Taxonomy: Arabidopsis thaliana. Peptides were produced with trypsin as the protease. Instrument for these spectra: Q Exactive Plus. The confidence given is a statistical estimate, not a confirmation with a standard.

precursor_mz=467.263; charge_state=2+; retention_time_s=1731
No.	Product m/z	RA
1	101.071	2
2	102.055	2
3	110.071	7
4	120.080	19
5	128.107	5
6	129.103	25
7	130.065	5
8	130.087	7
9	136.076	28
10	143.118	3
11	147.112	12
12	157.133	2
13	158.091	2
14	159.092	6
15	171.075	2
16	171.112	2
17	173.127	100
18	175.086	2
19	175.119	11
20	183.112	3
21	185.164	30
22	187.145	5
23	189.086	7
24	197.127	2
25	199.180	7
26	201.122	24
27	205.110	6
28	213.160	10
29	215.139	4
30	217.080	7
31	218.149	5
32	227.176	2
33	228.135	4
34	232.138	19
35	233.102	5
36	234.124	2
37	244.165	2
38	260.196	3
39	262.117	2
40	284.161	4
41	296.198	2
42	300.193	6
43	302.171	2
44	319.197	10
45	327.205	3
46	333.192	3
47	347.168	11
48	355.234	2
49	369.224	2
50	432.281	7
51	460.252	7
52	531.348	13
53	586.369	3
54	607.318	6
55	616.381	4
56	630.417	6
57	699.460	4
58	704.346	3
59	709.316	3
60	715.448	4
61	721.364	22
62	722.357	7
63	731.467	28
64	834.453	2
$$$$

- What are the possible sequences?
  VINFIN[+0.9840]GR 0.99

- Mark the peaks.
  185.164  a2
721.364  y6
232.138  y2
120.080  imm F
175.119  y1
347.168  y3
213.160  b2
460.252  y4
607.318  y5
327.205  b3
834.453  y7
158.091  y1-NH3

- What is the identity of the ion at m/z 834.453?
  Assignment for m/z 834.453: y7, i.e. the last 7 residues (INFINGR), charge 1+.

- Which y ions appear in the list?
  y1, y2, y3, y4, y5, y6 and y7.